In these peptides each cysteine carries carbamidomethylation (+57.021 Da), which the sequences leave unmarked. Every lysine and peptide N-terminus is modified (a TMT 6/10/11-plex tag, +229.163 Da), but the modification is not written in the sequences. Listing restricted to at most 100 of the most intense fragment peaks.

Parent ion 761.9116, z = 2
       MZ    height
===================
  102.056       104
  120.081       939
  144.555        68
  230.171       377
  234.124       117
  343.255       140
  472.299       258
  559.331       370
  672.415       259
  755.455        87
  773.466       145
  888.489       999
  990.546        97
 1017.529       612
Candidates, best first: {"LESLTDEINFL": "99%"}
Elemental formula: C66[13C]4H112N13[15N]O23 | Calculated mass: 1521.8129 Da | Precursor mass error: -2.8 ppm | Bonds covered: 7 of 10 | Source protein: Keratin, type II cytoskeletal 8 (krt8, Q6NWF6) | Residues: 238-248 | Stretches of unproven order: I8-L11
Ions assigned:
888.49,b6
120.08,immonium F
1017.53,b7
230.17,intact tag
559.33,b3
672.42,b4
472.30,b2
773.47,b5
343.26,b1
102.06,immonium E
755.46,b5-H2O

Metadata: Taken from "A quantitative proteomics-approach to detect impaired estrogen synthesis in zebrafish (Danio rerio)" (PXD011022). Sample from Danio rerio. Proteins were digested with trypsin. Spectra from Q Exactive.